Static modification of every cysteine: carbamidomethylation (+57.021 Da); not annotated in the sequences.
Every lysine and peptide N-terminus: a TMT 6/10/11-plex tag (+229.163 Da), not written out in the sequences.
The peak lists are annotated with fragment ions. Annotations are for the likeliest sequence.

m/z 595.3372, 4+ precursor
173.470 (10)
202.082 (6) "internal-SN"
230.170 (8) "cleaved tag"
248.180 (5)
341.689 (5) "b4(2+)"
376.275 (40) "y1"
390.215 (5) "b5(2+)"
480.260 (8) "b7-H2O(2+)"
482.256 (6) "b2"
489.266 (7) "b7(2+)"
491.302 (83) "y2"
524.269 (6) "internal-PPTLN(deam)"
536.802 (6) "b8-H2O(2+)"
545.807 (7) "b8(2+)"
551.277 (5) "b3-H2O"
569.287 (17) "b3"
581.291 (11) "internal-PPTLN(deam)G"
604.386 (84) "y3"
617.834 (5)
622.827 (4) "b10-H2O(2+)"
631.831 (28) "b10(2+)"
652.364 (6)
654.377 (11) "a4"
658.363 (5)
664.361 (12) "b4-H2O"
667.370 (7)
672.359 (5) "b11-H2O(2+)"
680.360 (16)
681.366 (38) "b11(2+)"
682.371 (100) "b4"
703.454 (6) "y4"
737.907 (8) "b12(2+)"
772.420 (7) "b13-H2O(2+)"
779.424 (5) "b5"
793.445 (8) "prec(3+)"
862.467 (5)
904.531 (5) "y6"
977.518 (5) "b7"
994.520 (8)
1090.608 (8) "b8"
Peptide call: DHSLPPTLN(deam)GVLSNVIDK
Confidence: 0.95
Molecular formula: C100[13C]8H178N24[15N]2O33; Calculated monoisotopic mass: 2377.3259 Da; Share of listed intensity explained: 89%; Bond coverage: 13 of 17; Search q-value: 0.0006; Residues the ladder does not order: D1-H2, P6-T7, N9-G10, S13-N14

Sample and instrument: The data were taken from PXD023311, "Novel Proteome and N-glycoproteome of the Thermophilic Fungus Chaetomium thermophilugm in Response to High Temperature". Origin (species): Thermochaetoides thermophila. Sample details: strain: CGMCC 3.17990; material: mycelium; medium: CCM medium; time: 3 days growth; temperature: 30, 50 and 55 °C mixed in one TMT set; fraction: 1. The digest was prepared with trypsin. Run on Q Exactive Plus, fragmented with HCD.